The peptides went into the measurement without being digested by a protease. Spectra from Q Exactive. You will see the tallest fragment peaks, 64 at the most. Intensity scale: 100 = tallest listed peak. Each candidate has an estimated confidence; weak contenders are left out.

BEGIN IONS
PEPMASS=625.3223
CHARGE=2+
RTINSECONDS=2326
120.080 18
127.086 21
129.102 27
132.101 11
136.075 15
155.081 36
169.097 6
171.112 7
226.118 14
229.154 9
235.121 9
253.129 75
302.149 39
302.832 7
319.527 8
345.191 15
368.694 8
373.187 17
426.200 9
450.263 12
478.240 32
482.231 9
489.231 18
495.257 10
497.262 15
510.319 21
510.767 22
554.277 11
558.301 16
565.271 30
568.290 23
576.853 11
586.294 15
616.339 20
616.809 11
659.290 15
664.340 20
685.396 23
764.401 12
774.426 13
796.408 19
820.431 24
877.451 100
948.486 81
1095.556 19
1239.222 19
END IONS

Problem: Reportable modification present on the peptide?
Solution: Modifications to report: none.

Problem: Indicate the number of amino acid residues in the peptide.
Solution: A total of 13 residues.

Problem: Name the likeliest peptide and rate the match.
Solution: GPFAGGVVSPQPH
Conf.: 99%

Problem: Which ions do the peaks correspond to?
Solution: imm(F) at 120.080, a2 at 127.086, b2 at 155.081, PQ internal at 226.118, y2 at 253.129, b3 at 302.149, a4 at 345.191, b4 at 373.187, y4 at 478.240, a7 at 558.301, y5 at 565.271, b7-H2O at 568.290, b7 at 586.294, parent-NH3²⁺ at 616.809, y6 at 664.340, y8 at 820.431, y9 at 877.451, y10 at 948.486, y11 at 1095.556